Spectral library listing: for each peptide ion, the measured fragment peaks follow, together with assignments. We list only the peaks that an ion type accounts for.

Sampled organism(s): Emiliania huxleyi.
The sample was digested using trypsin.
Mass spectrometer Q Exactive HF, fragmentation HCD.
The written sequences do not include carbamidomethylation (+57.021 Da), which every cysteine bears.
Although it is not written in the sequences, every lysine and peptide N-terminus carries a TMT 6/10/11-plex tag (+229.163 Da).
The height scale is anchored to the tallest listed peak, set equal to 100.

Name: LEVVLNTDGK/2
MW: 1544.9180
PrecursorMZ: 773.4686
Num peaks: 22
228.135 1 internal-LN
230.171 100 tag ion
315.260 23 a1
343.255 27 b1
376.276 9 y1
433.298 82 y2
444.302 13 a2
472.297 76 b2
543.370 12 a3
548.325 6 y3
571.366 39 b3
642.439 3 a4
649.372 7 y4
670.434 29 b4
746.389 1 y5-17
763.415 6 y5
783.517 7 b5
876.499 10 y6
897.561 3 b6
975.569 8 y7
1074.638 3 y8
1113.634 4 b8
Confidence: high, 99%

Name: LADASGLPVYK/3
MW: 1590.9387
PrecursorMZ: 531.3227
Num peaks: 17
136.076 12 Y immonium
230.171 100 tag ion
315.260 10 a1
343.255 26 b1
368.234 3 y4(2+)
376.276 49 y1
414.292 10 b2
529.319 30 b3
539.340 76 y2
600.356 8 b4
638.408 14 y3
687.387 7 b5
726.399 4 b6-18
735.461 10 y4
744.409 20 b6
829.499 3 a7
857.494 4 b7
Confidence: high, 99%

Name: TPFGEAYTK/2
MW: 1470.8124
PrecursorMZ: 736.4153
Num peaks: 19
120.081 4 F immonium
136.076 9 Y immonium
230.170 100 tag ion
258.109 2 internal-GEA
302.151 3 internal-PFG
303.223 28 a1
331.218 26 b1
376.276 19 y1
431.193 3 internal-PFGE
477.324 14 y2
502.230 2 internal-PFGEA
547.344 2 a3
575.340 2 b3
640.387 9 y3
711.424 7 y4
761.403 3 b5
897.489 6 y6
1044.557 3 y7
1141.611 8 y8
Confidence: high, 99%

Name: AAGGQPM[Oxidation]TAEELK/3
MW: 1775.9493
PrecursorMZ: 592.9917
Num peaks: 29
145.097 5 internal-TA-28
155.082 5 internal-TA-18
173.092 7 internal-TA
201.087 4 internal-AE
217.101 3 internal-PM[Oxidation]-28
230.170 52 tag ion
241.082 4 internal-EE-18
245.096 24 internal-PM[Oxidation]
259.093 2 internal-EE
273.213 8 a1
301.207 21 b1
328.133 29 internal-PM[Oxidation]T-18
344.250 3 a2
346.143 6 internal-PM[Oxidation]T
372.245 17 b2
376.276 62 y1
429.266 16 b3
458.293 3 a4
486.288 37 b4
489.360 37 y2
586.351 35 a5
597.318 4 b5-17
600.392 7 y3-18
614.346 100 b5
618.403 16 y3
729.433 4 y4-18
747.445 12 y4
818.482 3 y5
919.530 5 y6
Confidence: high, 99%

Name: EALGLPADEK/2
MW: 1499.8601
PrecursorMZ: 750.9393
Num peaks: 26
157.133 2 internal-AL-28
185.128 2 internal-AL
230.171 100 tag ion
242.150 2 internal-ALG
284.125 6 internal-PAD
331.218 28 a1
359.213 64 b1
376.276 34 y1
402.255 24 a2
413.167 4 internal-PADE
430.250 66 b2
487.308 8 y2-18
505.319 62 y2
515.340 12 a3
543.334 38 b3
600.356 89 b4
620.346 8 y3
685.446 18 a5
691.383 5 y4
713.440 24 b5
788.436 28 y5
901.520 2 y6
958.541 10 y7
996.557 8 b8
1071.624 4 y8
1142.662 2 y9
Confidence: high, 99%